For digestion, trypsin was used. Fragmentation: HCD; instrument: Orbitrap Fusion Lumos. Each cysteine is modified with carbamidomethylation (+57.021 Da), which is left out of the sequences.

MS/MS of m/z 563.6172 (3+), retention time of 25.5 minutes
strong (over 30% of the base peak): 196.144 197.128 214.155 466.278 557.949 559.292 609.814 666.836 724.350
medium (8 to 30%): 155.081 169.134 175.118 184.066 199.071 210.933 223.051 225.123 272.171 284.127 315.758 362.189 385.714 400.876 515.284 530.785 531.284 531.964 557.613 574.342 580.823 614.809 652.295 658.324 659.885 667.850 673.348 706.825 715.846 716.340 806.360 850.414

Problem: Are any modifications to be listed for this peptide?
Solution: None to report.

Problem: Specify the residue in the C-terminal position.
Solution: Arginine [R].

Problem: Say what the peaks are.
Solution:
  175.118 y1 +R
  272.171 y2 +P
  466.278 y4 +PP
  530.785 y9++
  559.292 y10++ +G
  609.814 y11++ +T
  666.836 y12++ +N
  724.350 y13++ +D
  658.324 y12-NH3++
  225.123 b2-NH3
  652.295 b12-NH3++
  214.155 a2
  557.613 precursor-H2O+++
  557.949 precursor-H2O+++ isotope

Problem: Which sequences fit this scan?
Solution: QIDNTGSSTYRPPPR, probability 99%

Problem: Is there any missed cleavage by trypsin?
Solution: No missed cleavages.

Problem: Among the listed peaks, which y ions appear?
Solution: y1, y2, y4, y9, y10, y11, y12 and y13.

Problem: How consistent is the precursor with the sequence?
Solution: Taking 563.6165 as the calculated m/z, the error equals +1.2 ppm.

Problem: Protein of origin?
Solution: Palmitoyltransferase ZDHHC18 (ZDHHC18, Q9NUE0), residues 164 to 178.